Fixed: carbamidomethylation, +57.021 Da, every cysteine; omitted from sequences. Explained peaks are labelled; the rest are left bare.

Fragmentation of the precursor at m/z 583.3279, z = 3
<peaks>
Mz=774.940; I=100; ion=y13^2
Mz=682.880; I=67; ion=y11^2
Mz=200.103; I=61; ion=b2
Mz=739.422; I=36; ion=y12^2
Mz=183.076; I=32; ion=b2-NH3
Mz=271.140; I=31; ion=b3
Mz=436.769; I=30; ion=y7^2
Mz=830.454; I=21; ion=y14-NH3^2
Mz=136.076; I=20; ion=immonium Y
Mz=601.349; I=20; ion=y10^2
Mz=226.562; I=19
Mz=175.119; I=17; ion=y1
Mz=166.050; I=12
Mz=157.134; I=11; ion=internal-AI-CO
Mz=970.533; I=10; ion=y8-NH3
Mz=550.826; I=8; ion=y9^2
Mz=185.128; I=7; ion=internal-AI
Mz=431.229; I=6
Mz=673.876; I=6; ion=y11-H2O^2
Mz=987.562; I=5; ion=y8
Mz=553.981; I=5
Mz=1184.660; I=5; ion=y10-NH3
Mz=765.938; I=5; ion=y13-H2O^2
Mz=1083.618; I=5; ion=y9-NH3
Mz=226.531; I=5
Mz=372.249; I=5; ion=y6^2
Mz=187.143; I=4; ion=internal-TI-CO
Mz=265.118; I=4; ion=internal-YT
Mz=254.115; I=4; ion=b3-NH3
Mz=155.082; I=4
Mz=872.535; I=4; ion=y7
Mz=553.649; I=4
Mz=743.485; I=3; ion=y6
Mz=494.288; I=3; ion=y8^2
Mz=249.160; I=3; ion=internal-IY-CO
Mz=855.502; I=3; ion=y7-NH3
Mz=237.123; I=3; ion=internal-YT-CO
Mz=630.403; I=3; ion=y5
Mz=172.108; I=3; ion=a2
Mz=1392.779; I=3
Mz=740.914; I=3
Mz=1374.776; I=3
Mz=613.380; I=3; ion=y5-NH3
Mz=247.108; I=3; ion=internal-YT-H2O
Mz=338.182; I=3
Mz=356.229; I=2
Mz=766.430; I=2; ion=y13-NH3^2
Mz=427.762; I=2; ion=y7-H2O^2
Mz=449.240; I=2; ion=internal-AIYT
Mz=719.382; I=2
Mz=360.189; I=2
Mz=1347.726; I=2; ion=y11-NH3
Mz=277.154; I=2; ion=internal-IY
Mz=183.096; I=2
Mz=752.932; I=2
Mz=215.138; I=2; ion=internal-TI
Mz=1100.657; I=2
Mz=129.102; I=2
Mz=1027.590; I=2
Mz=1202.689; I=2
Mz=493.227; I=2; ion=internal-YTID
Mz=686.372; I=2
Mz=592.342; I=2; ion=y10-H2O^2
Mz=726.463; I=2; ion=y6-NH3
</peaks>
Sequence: AQAIYTIDELSVLRR (prob. 0.99)
Elemental formula: C77H130N22O24; Monoisotopic mass: 1746.9628 Da; Explained intensity: 87%; Bonds covered: 10 of 14; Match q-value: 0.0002; Protein match: Hydrogenase, Fe-only (Ferpe_0292, H9UA90); Species: Fervidobacterium pennivorans

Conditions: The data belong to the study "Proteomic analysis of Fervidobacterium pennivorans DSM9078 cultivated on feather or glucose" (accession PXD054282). Source organism: Fervidobacterium pennivorans DSM 9078. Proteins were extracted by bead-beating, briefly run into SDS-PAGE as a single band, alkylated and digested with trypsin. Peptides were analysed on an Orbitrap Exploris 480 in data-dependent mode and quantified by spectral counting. Recorded for this sample: strain: DSM 9078; genome: CP003260. Proteins were digested with trypsin. Instrument = Orbitrap Exploris 480.